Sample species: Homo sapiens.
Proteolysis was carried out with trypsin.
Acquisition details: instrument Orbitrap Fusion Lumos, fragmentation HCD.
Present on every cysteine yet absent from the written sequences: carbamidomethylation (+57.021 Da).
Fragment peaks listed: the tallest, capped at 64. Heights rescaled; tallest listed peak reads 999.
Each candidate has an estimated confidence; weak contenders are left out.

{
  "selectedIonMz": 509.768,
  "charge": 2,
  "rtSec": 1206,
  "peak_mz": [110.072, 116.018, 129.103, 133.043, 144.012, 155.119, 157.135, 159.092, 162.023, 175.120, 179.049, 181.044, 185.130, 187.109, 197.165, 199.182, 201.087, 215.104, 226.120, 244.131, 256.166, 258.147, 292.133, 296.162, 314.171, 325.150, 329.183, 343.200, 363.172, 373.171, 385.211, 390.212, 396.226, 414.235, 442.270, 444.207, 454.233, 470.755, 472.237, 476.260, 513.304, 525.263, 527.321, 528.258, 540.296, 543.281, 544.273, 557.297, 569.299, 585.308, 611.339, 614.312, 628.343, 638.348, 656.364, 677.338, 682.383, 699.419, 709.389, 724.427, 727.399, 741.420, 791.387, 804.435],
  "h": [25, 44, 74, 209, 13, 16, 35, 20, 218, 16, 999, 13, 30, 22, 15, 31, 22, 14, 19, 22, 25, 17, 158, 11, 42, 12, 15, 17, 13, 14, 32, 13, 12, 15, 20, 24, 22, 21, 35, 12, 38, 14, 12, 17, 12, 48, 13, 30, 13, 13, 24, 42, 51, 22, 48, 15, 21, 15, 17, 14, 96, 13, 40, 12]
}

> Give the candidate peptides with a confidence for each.
VDKEALALC
Chance of being right: 99%

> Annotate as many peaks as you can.
y1 at 179.049 | y2 at 292.133 | y3 at 363.172 | y4 at 476.260 | y7 at 804.435 | b2 at 215.104 | b3 at 343.200 | b4 at 472.237 | b5 at 543.281 | b6 at 656.364 | b7 at 727.399 | b4-H2O at 454.233 | b5-H2O at 525.263 | b6-H2O at 638.348 | b7-H2O at 709.389 | a2 at 187.109 | internal AL-CO at 157.135 | internal AL at 185.130 | internal EA at 201.087 | internal DK at 244.131 | internal ALA at 256.166 | internal KE at 258.147 | internal EAL-H2O at 296.162 | internal EAL at 314.171 | internal KEA at 329.183 | internal DKE at 373.171 | internal EALA at 385.211 | internal KEAL at 442.270 | imm C(cam) at 133.043

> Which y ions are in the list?
y1, y2, y3, y4 and y7.

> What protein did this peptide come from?
Triacylglycerol hydrolase DDHD2 (DDHD2, O94830), residues 411 to 419.

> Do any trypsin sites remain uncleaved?
1, after K3.

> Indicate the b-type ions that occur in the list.
b2, b3, b4, b5, b6 and b7.